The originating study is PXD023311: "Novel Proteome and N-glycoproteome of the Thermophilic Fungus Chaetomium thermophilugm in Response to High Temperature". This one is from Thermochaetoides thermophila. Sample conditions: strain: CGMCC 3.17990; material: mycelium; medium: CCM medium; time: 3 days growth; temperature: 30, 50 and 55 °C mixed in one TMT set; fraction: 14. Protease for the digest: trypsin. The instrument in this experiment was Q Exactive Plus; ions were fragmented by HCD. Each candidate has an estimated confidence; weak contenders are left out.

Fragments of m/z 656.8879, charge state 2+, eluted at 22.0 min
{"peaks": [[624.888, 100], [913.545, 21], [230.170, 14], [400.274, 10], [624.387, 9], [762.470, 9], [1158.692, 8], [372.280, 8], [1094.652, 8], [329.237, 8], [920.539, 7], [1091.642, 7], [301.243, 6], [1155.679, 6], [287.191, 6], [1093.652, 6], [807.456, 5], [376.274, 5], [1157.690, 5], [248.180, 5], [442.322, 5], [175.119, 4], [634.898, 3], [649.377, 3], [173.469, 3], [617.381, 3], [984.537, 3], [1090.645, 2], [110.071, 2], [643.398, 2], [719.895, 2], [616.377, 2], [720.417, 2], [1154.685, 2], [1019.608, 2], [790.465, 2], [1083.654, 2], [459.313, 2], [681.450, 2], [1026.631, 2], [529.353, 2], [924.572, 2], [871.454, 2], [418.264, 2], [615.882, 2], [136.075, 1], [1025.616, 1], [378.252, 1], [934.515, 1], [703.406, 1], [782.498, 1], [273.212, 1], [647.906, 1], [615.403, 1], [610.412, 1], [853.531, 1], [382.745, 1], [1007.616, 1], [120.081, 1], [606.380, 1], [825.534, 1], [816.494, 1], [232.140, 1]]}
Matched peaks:
| m/z | ion |
|---|---|
| 624.89 | prec-CH4SO++ |
| 230.17 | intact tag |
| 762.47 | a5+ |
| 329.24 | b1+ |
| 920.54 | y6-CH4SO+ |
| 301.24 | a1+ |
| 807.46 | y5-CH4SO+ |
| 376.27 | y1+ |
| 442.32 | b2+ |
| 984.54 | y6+ |
| 643.40 | b4+ |
| 790.47 | b5+ |
| 459.31 | y2-CH4SO+ |
| 529.35 | b3+ |
| 871.45 | y5+ |
| 615.40 | a4+ |
| 120.08 | F immonium |
| 606.38 | y3-CH4SO+ |
Potential peptides:
  (tmt)-VLSNFM(ox)K(tmt) (prob. 0.90)
Modifications: a TMT 6/10/11-plex tag on the N-terminus, oxidation on M6 and a TMT 6/10/11-plex tag on K7
Formula: C54[13C]8H103N11[15N]2O15S
Calculated monoisotopic mass: 1311.7626 Da
Share of listed intensity explained: 52%
Bonds covered: 6 of 6
Protein: Proteasome subunit alpha type (CTHT_0028210, G0S7I0)
Order not shown by the fragments: none